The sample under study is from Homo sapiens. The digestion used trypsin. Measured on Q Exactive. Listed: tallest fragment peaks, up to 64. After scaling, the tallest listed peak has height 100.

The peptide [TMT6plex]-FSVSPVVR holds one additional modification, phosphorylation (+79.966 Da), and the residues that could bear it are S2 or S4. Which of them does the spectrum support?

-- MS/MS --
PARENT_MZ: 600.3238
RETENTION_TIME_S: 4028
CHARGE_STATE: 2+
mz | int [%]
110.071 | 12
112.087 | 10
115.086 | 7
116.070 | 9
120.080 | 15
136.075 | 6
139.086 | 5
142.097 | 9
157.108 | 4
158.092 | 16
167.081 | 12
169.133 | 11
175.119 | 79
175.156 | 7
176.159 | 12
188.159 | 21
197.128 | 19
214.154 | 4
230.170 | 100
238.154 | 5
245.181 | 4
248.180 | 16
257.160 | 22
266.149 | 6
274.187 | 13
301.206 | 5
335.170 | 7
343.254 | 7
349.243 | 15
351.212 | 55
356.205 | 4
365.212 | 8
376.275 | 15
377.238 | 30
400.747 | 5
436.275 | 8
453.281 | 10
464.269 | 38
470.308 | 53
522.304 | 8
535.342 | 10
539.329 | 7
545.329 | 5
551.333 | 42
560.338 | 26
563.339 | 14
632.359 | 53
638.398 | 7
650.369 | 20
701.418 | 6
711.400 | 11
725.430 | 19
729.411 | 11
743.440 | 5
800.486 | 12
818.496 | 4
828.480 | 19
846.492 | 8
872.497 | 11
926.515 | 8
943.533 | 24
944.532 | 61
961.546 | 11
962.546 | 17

The observation of b2 at 464.269 and b3 at 563.339 is consistent with S4 and inconsistent with S2. The modification is placed on S4, which gives [TMT6plex]-FSVS[Phospho]PVVR.

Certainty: 0.99
Interpreted peaks:
y1 +R 175.119
y2 +V 274.187
y4 +PV 470.308
b1 +[TMT6plex]-F 377.238
b2 +S 464.269
b3 +V 563.339
y1-H2O 157.108
y1-NH3 158.092
y2-NH3 257.160
y4-NH3 453.281
y5-H3PO4 539.329
y6-H3PO4 638.398
y7-H3PO4 725.430
b3-H2O 545.329
b4-H3PO4 632.359
b5-H3PO4 729.411
b6-H3PO4 828.480
a1 349.243
a2 436.275
a3 535.342
prec-H3PO4++ 551.333
PV-CO internal 169.133
PV internal 197.128
R-NH3 immonium 112.087
F immonium 120.080
cleaved tag 230.170